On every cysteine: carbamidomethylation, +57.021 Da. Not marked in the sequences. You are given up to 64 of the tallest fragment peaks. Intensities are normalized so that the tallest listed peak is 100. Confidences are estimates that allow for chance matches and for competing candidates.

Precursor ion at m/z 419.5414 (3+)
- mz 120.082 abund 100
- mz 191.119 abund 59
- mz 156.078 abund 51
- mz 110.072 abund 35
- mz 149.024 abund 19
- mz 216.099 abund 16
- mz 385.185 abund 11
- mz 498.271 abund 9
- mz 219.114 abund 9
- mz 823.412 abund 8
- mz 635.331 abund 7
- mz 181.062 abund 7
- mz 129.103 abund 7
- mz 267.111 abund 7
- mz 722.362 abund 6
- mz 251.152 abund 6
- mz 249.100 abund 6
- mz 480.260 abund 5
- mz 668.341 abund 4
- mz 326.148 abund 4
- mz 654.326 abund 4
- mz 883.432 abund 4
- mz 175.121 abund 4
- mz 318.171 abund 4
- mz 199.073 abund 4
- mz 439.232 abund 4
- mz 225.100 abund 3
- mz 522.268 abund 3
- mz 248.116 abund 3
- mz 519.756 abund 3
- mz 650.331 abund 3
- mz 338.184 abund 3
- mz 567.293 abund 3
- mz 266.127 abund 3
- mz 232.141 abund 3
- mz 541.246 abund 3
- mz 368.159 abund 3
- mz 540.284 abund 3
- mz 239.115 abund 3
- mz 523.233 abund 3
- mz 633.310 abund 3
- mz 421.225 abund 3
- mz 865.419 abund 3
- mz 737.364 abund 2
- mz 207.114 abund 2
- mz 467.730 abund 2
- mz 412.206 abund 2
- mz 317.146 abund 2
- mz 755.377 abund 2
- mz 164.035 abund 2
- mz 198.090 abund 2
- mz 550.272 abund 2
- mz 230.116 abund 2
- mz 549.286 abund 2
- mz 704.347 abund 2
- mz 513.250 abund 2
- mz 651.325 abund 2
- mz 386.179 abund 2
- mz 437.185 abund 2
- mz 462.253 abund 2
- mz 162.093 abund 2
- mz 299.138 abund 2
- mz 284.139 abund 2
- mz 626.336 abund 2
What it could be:
  AFSQTSHLTQH (very high, 99%)
Formula: C54H81N17O18
Monoisotopic mass: 1255.5945 Da
Precursor error: +6.2 ppm
Intensity explained: 76%
Cleavages seen: 8 of 10
Neutral mass: 1255.602 Da
Order not fixed by the main ion series: A1-F2, S3-Q4
What each peak is:
- mz 120.082 abund 100 (imm(F))
- mz 191.119 abund 59 (a2)
- mz 156.078 abund 51 (y1)
- mz 110.072 abund 35 (imm(H))
- mz 149.024 abund 19 (?)
- mz 216.099 abund 16 (SQ internal)
- mz 385.185 abund 11 (y3)
- mz 498.271 abund 9 (y4)
- mz 219.114 abund 9 (b2)
- mz 823.412 abund 8 (y7)
- mz 635.331 abund 7 (y5)
- mz 181.062 abund 7 (?)
- mz 129.103 abund 7 (?)
- mz 267.111 abund 7 (y2-NH3)
- mz 722.362 abund 6 (y6)
- mz 251.152 abund 6 (HL internal)
- mz 249.100 abund 6 (?)
- mz 480.260 abund 5 (y4-H2O)
- mz 668.341 abund 4 (?)
- mz 326.148 abund 4 (TSH internal)
- mz 654.326 abund 4 (?)
- mz 883.432 abund 4 (?)
- mz 175.121 abund 4 (?)
- mz 318.171 abund 4 (y5^2)
- mz 199.073 abund 4 (?)
- mz 439.232 abund 4 (TSHL internal)
- mz 225.100 abund 3 (SH internal)
- mz 522.268 abund 3 (?)
- mz 248.116 abund 3 (?)
- mz 519.756 abund 3 (y9^2)
- mz 650.331 abund 3 (?)
- mz 338.184 abund 3 (SHL internal)
- mz 567.293 abund 3 (?)
- mz 266.127 abund 3 (y2-H2O)
- mz 232.141 abund 3 (?)
- mz 541.246 abund 3 (?)
- mz 368.159 abund 3 (y3-NH3)
- mz 540.284 abund 3 (?)
- mz 239.115 abund 3 (?)
- mz 523.233 abund 3 (?)
- mz 633.310 abund 3 (?)
- mz 421.225 abund 3 (?)
- mz 865.419 abund 3 (?)
- mz 737.364 abund 2 (?)
- mz 207.114 abund 2 (?)
- mz 467.730 abund 2 (y8-NH3^2)
- mz 412.206 abund 2 (y7^2)
- mz 317.146 abund 2 (SQT internal)
- mz 755.377 abund 2 (?)
- mz 164.035 abund 2 (?)
- mz 198.090 abund 2 (SQ-H2O internal)
- mz 550.272 abund 2 (?)
- mz 230.116 abund 2 (QT internal)
- mz 549.286 abund 2 (?)
- mz 704.347 abund 2 (y6-H2O)
- mz 513.250 abund 2 (?)
- mz 651.325 abund 2 (?)
- mz 386.179 abund 2 (?)
- mz 437.185 abund 2 (?)
- mz 462.253 abund 2 (?)
- mz 162.093 abund 2 (?)
- mz 299.138 abund 2 (SQT-H2O internal)
- mz 284.139 abund 2 (y2)
- mz 626.336 abund 2 (?)

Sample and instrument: The sample was prepared from Homo sapiens. These are HCD spectra.